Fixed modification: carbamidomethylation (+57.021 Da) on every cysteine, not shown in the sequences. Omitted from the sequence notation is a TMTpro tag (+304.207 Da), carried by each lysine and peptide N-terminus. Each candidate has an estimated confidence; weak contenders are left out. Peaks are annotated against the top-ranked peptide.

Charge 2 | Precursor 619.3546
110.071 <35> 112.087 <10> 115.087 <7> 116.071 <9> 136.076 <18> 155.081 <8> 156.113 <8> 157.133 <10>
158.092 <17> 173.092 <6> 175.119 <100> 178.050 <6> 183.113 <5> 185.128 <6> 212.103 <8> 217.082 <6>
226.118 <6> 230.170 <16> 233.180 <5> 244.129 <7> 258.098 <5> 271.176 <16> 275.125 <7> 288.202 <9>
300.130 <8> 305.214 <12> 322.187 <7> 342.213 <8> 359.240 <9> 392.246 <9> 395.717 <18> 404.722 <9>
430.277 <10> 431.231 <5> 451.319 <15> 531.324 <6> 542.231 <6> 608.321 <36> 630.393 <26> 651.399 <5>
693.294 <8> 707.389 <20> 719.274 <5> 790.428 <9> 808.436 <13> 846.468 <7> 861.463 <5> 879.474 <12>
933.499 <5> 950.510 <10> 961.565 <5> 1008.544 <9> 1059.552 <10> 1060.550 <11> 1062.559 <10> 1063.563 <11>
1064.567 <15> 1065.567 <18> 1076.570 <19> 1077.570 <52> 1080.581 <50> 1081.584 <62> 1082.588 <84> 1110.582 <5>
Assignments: y1 +R (175.12) | y2 +L (288.20) | y3 +A (359.24) | y4 +A (430.28) | y5 +T (531.32) | y6 +V (630.39) | y8 +SE (846.47) | b1 +S (392.25) | b3 +SE (608.32) | b4 +V (707.39) | b5 +T (808.44) | b6 +A (879.47) | b7 +A (950.51) | y1-NH3 (158.09) | y2-NH3 (271.18) | y3-NH3 (342.21) | b5-H2O (790.43) | b6-H2O (861.46) | TAA-H2O internal (226.12) | TAA internal (244.13) | imm. R-NH3 (112.09) | tag ion (305.21)
Possible sequences:
1. SSEVTAALR | 99%
PTMs: only the fixed ones | Chemical formula: C46[13C]7H93N13[15N]2O18 | Theoretical neutral mass: 1236.6999 Da | Protein: Elongation factor 2 (EEF2, P13639) | Residues: 112-120 | Neutral mass: 1236.695 Da

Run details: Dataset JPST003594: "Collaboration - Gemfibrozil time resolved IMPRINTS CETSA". This one is from Homo sapiens. Recorded for this sample: strain: PC3; fraction: 5. The digesting enzyme was trypsin. Spectra were recorded on Q Exactive using HCD fragmentation.